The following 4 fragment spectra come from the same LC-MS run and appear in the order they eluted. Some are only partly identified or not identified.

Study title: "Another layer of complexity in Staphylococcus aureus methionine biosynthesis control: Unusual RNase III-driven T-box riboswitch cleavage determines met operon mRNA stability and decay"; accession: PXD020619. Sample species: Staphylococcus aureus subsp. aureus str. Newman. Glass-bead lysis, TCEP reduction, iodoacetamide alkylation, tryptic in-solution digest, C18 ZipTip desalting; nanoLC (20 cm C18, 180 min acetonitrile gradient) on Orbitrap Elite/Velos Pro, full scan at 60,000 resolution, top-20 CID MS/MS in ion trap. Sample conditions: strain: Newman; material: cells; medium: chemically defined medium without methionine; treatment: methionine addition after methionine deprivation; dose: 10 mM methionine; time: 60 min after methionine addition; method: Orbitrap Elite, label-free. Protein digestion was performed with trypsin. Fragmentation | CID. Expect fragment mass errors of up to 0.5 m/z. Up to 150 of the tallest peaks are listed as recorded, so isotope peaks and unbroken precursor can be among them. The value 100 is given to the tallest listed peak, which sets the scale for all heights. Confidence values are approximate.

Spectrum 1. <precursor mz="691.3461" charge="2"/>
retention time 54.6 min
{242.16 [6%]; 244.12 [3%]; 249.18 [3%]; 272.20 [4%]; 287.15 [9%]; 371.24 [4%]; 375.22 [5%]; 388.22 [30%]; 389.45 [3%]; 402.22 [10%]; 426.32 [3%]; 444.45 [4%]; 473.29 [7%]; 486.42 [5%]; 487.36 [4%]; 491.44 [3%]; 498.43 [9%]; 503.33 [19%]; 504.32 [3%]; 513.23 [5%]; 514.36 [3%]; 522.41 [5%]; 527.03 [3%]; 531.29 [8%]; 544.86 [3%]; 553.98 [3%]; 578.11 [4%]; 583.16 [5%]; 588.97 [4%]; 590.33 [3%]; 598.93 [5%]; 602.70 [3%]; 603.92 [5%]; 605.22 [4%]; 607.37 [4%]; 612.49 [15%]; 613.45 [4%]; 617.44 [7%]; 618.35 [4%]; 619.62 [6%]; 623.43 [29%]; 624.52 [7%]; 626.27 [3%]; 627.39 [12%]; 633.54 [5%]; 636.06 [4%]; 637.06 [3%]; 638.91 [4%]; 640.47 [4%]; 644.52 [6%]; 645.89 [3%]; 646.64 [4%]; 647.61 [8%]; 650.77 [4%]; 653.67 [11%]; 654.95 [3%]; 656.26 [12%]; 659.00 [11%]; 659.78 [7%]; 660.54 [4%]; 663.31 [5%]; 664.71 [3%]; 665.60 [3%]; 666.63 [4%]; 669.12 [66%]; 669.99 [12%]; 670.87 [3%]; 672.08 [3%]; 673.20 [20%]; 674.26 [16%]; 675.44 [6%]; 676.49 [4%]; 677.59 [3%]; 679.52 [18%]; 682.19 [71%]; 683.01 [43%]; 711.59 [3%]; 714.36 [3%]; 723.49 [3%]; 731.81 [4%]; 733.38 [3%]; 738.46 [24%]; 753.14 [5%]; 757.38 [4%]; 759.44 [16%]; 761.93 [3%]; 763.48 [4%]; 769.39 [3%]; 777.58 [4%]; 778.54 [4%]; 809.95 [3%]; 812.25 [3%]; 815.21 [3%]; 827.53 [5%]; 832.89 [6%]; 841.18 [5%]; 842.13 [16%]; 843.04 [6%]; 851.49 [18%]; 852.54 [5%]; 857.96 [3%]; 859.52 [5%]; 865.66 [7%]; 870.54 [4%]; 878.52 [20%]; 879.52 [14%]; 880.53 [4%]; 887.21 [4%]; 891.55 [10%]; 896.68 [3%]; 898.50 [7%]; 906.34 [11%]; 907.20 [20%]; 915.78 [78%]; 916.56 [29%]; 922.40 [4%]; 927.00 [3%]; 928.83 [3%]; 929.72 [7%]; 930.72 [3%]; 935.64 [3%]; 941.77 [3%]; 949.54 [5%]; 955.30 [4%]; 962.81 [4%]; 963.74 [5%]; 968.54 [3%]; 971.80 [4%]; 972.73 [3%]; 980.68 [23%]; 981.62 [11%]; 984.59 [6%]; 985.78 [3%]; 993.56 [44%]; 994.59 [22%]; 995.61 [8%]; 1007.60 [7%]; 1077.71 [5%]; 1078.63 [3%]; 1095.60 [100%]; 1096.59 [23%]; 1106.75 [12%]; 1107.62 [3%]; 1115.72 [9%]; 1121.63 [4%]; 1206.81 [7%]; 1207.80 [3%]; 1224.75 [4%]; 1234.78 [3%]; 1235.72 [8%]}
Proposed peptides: {"(cam)-TKDEIDTFVEK": "tentative, 45%", "TK(cam)DEIDTFVEK": "speculative, 20%", "something unlisted": "speculative, 35%"}
Localization is not certain.
Observed mass: 1380.678 Da
Fragment assignments (best match): 1095.60 (y9), 682.19 (prec-H2O 2+), 623.43 (y5), 738.46 (y6), 1096.59 (y9 iso1), 980.68 (y8), 503.33 (a4), 851.49 (y7), 759.44 (b6), 612.49 (y10 2+), 1106.75 (b9), 627.39 (b5-NH3), 981.62 (y8 iso1), 402.22 (b3), 287.15 (b2), 1235.72 (b10), 531.29 (b4), 1007.60 (b8), 624.52 (y5 iso1), 522.41 (y4), 852.54 (y7 iso1), 375.22 (y3), 1107.62 (b9 iso1)

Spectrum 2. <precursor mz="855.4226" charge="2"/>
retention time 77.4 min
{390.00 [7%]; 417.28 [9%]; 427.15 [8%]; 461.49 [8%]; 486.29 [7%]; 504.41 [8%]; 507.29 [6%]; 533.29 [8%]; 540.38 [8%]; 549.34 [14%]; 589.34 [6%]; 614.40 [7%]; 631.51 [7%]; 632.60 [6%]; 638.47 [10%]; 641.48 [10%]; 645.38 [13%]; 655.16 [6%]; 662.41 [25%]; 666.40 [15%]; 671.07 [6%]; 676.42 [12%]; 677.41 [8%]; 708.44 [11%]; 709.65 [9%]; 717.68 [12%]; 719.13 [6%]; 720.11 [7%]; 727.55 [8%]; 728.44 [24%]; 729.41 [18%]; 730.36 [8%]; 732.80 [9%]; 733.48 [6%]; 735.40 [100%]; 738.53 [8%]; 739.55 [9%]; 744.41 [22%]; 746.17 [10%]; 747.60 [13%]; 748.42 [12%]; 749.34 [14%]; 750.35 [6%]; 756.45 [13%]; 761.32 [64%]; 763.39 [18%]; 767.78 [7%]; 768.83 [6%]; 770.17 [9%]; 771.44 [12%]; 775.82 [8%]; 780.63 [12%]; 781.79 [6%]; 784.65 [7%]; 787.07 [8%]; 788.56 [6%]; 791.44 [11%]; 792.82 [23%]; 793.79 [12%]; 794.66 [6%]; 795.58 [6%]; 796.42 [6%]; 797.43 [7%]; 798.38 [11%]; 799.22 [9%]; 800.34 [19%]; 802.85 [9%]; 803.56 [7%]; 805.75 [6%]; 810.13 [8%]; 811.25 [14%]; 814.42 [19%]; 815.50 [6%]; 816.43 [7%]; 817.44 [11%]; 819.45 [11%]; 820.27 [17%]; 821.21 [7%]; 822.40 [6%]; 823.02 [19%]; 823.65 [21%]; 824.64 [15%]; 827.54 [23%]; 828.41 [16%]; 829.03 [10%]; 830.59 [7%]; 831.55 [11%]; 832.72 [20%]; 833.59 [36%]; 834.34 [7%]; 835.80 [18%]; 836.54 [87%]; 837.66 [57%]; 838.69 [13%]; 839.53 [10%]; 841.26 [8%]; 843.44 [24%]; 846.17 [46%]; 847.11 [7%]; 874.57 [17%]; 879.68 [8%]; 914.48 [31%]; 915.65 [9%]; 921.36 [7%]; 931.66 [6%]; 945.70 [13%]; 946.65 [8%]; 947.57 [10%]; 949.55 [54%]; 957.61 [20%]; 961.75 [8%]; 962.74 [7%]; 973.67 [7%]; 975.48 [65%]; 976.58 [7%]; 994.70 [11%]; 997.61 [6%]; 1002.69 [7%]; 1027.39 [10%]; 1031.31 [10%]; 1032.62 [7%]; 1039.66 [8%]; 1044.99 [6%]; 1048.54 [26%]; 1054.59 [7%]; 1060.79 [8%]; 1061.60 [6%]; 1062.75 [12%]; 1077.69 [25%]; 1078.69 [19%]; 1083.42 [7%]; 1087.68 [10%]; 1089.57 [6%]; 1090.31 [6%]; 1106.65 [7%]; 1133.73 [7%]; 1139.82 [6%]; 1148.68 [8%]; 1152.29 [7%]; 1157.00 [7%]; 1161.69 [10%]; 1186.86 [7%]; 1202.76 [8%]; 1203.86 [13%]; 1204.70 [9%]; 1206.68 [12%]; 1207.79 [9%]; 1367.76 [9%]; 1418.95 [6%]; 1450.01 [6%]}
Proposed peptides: {"(cam)-AYGAELVLTPGSEAM(ox)K": "tentative, 40%", "(cam)-AYGAELVLTP(ox)GSEAMK": "speculative, 30%", "something unlisted": "speculative, 30%"}
Localization is not certain.
Observed mass: 1708.831 Da
Fragment assignments (best match): 735.40 (y7), 836.54 (y8), 975.48 (b9), 761.32 (b7), 837.66 (y8 iso1), 949.55 (y9), 846.17 (prec-H2O 2+), 1048.54 (y10), 662.41 (b6), 957.61 (b9-H2O), 874.57 (b8), 549.34 (b5), 791.44 (y15 2+), 819.45 (y8-NH3), 1161.69 (y11), 638.47 (y6), 976.58 (b9 iso1), 1054.59 (b10-H2O), 733.48 (a7)

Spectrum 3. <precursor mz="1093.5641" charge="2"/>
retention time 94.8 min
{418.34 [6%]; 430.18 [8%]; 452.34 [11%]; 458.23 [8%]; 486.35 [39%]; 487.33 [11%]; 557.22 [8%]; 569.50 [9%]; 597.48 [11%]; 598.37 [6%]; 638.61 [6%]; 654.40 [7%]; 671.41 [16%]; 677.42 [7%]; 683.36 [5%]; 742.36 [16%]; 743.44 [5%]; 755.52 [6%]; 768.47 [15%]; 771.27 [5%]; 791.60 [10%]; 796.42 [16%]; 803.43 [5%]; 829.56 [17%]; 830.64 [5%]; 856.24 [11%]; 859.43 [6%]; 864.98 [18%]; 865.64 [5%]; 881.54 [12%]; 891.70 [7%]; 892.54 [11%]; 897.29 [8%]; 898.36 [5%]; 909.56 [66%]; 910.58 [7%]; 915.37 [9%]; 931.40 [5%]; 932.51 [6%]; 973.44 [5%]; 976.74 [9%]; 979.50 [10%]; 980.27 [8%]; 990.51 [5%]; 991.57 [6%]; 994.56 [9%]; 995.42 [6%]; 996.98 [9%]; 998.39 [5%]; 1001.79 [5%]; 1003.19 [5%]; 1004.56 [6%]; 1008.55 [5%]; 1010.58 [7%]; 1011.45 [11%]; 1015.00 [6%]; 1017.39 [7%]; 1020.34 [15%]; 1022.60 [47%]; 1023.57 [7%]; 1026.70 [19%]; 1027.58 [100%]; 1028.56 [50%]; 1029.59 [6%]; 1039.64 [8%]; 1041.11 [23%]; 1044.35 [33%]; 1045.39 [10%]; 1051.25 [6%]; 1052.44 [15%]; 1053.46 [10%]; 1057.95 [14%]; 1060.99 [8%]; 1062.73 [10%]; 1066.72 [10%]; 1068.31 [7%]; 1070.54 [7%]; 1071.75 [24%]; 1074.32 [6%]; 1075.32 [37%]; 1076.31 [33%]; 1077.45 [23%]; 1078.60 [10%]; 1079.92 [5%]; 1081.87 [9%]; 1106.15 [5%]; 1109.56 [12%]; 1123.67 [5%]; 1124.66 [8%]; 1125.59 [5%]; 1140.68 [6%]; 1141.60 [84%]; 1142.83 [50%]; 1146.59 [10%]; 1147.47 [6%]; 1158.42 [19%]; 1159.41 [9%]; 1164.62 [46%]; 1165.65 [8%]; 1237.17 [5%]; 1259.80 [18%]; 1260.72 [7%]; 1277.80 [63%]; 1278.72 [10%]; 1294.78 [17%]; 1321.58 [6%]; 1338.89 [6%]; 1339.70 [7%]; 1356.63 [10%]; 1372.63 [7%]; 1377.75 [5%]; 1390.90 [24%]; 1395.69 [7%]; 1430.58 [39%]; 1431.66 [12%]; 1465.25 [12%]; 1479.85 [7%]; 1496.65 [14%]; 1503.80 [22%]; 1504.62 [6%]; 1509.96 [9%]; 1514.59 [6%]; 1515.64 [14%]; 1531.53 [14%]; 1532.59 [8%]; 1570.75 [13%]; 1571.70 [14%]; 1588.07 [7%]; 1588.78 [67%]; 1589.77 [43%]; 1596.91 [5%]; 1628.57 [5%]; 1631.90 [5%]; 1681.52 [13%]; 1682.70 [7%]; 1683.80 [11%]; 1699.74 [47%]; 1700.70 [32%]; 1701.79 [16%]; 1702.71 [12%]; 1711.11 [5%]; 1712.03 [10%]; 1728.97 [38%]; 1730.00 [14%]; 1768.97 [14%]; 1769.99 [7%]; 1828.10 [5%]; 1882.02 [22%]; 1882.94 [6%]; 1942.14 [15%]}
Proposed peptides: {"M(ox)D(-h2o)NVPQLILSGQTNSTALGTK": "good, 85%", "something unlisted": "speculative, 15%"}
PTMs: oxidation on M1 and dehydration on D2; Source protein: Pyruvate oxidase (poxB, A0A0H3KIX5); Residues: 92-112; Organism: Staphylococcus aureus; Observed mass: 2185.114 Da
Fragment assignments: 909.56 (b8), 1277.80 (y13), 1022.60 (b9), 1164.62 (y12), 1728.97 (y17), 1390.90 (y14), 1503.80 (y15), 1882.02 (b18), 864.98 (y17 2+), 1259.80 (y13-H2O), 1294.78 (b12), 796.42 (b7), 768.47 (a7), 1020.34 (y20 2+ or y10), 1942.14 (y19), 1730.00 (y17 iso1), 1768.97 (b17), 1109.56 (b10), 881.54 (a8), 892.54 (y9 or b8-NH3), 791.60 (y8), 1278.72 (y13 iso1), 1146.59 (y12-H2O), 1712.03 (y17-NH3), 994.56 (a9), 1509.96 (b14), 430.18 (a4), 1165.65 (y12 iso1), 458.23 (b4), 1023.57 (b9 iso1), 910.58 (b8 iso1), 677.42 (y7), 1395.69 (b13), 1769.99 (b17 iso1), 1147.47 (y12-H2O iso1), 1504.62 (y15 iso1), 418.34 (y4), 1882.94 (b18 iso1), 1004.56 (b9-H2O), 683.36 (b6), 1711.11 (y17-H2O), 1828.10 (y18), 1631.90 (y16), 1596.91 (b15), 1377.75 (b13-H2O)

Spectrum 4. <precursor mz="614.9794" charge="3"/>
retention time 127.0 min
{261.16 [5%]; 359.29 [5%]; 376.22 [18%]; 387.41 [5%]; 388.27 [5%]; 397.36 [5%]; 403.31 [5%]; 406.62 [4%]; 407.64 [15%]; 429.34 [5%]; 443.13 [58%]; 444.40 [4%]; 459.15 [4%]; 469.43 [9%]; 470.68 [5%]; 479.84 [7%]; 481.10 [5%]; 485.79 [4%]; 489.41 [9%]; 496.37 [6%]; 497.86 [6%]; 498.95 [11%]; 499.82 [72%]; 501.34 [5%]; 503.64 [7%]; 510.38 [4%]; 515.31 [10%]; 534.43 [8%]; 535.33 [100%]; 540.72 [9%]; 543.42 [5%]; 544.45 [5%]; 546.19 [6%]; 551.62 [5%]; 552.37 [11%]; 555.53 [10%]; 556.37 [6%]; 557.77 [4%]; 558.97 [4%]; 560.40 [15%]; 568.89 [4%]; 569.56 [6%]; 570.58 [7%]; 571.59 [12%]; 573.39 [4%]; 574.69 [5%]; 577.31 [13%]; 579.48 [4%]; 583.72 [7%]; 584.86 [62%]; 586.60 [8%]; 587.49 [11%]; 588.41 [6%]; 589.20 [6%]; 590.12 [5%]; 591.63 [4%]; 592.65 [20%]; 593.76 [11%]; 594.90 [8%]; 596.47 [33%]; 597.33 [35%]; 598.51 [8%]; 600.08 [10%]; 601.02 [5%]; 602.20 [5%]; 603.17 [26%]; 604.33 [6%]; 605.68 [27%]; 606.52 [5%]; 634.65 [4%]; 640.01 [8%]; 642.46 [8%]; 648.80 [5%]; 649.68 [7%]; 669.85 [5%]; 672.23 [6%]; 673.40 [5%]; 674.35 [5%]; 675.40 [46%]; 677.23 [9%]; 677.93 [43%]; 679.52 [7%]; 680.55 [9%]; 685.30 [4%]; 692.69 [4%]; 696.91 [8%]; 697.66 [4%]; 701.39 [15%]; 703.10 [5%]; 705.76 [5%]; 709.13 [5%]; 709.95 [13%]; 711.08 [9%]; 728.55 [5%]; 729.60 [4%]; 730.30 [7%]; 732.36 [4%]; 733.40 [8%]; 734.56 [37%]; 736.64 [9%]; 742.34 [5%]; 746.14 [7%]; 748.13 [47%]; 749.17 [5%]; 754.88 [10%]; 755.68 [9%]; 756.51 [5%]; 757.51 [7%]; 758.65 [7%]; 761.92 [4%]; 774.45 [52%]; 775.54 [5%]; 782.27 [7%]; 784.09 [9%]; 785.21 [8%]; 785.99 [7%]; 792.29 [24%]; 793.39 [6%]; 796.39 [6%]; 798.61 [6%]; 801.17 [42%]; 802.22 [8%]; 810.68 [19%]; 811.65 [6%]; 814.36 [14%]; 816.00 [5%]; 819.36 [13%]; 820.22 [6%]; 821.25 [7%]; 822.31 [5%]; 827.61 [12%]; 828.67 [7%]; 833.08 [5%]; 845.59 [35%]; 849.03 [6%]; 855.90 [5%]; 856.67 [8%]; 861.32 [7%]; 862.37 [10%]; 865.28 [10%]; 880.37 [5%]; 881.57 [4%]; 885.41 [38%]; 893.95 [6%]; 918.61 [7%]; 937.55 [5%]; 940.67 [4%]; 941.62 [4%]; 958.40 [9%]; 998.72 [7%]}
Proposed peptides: {"M(ox)NSQE(-h2o)LLAIAVDAIDNK": "tentative, 55%", "M(ox)NS(-h2o)QELLAIAVDAIDNK": "speculative, 30%", "something unlisted": "speculative, 15%"}
Localization is not certain.
Source protein: Ribosomal silencing factor RsfS (rsfS, A0A0H3K8T6); Residues: 1-17; Organism: Staphylococcus aureus; Observed mass: 1841.916 Da
Fragment assignments (best match): 535.33 (b10 2+), 499.82 (b9 2+), 584.86 (b11 2+), 443.13 (b8 2+), 774.45 (y7), 748.13 (y14 2+), 675.40 (y6), 677.93 (b13 2+), 885.41 (b8), 734.56 (b14 2+), 845.59 (y8), 792.29 (b15 2+), 376.22 (y3), 560.40 (y5), 701.39 (b6), 814.36 (b7), 515.31 (y10 2+), 489.41 (y4), 261.16 (y2), 775.54 (y7 iso1)